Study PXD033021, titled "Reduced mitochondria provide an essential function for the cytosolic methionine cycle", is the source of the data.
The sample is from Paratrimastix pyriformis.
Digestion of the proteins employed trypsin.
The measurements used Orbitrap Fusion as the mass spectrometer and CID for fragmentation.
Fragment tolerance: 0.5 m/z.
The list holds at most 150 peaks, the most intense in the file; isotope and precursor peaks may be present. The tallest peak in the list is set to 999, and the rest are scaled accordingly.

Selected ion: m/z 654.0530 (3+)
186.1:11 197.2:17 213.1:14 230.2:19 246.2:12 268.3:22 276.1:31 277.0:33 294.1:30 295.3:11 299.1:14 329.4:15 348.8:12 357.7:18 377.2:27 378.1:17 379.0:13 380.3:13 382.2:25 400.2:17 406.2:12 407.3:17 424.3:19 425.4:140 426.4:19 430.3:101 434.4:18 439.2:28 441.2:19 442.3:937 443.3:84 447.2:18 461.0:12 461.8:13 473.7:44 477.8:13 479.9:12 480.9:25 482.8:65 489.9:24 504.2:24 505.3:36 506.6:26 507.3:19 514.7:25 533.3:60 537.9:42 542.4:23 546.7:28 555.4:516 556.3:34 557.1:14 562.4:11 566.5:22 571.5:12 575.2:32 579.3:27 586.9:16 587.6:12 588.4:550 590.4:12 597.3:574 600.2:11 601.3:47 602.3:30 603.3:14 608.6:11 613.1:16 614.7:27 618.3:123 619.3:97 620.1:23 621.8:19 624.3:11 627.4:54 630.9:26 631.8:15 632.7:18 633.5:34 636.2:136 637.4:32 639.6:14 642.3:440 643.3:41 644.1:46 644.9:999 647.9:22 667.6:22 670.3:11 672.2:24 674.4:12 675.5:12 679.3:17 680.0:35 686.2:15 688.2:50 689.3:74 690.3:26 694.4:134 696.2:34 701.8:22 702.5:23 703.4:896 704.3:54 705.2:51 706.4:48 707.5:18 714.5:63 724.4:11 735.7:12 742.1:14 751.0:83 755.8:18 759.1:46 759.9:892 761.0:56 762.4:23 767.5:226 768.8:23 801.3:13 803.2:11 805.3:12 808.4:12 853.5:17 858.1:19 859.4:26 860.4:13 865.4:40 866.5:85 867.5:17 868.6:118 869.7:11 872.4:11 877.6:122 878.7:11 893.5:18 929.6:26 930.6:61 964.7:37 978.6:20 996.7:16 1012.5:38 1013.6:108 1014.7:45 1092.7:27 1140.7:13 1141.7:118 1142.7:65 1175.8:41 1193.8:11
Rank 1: [TMT6plex]-VANLSYSQTLVLPVAR - high, 99%
Monoisotopic mass: 1959.1356 Da
Backbone bonds with an ion: 7 of 15
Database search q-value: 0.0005
Organism: Paratrimastix pyriformis
Peptide ends: one end was not made by the enzyme
Annotated peaks: b2-H2O (382.2), y4 (442.3), y4 M+1 (443.3), y10 2+ (542.4), y5 (555.4), y5 M+1 (556.3), b9-H2O 2+ (588.4), b9 2+ (597.3), b4 (627.4), b10-H2O 2+ (644.9), b11-H2O 2+ (694.4), b11 2+ (703.4), b5 (714.5), b12-H2O 2+ (751.0), b12 2+ (759.9), y7 (767.5), y8 (868.6), y8 M+1 (869.7), b6 (877.6), b6 M+1 (878.7), b8 (1092.7)